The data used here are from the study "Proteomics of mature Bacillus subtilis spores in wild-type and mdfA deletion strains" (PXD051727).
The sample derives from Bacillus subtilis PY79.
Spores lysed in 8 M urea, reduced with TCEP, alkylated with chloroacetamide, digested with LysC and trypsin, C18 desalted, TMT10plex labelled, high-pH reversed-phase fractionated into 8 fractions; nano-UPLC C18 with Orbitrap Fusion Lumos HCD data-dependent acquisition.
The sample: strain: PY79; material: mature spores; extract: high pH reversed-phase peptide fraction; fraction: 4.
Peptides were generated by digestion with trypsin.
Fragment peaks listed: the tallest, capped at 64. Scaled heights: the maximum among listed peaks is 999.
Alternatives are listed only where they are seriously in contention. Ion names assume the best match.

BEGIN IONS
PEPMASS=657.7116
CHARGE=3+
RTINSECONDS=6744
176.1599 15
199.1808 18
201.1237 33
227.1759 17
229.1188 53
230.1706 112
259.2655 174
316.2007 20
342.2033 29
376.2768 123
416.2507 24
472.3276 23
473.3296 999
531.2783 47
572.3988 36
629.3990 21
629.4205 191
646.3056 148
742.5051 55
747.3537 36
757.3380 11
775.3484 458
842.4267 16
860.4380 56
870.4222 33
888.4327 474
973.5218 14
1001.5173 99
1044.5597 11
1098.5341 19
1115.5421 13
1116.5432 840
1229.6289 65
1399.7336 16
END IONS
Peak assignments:
  199.1808 LL-CO internal
  201.1237 LD-CO internal
  227.1759 LL internal
  229.1188 LD internal
  230.1706 whole tag
  342.2033 LLD internal
  376.2768 y1
  416.2507 b1
  473.3296 y2
  531.2783 b2
  572.3988 y3
  629.4205 y4
  646.3056 b3
  742.5051 y5
  747.3537 a4
  757.3380 b4-H2O
  775.3484 b4
  860.4380 a5
  870.4222 b5-H2O
  888.4327 b5
  973.5218 a6
  1001.5173 b6
  1098.5341 b7-H2O
  1116.5432 b7
  1229.6289 b8
  1399.7336 b10
Proposed sequence: [TMT6plex]-WDDELLDILGVPK[TMT6plex] (0.99)
Modified residues: a TMT 6/10/11-plex tag on the N-terminus and a TMT 6/10/11-plex tag on K13 | Formula: C86[13C]8H149N17[15N]2O26 | Cleavages seen: 12 of 12 | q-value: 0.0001 | Observed mass: 1970.113 Da | Residues whose order the peaks leave open: none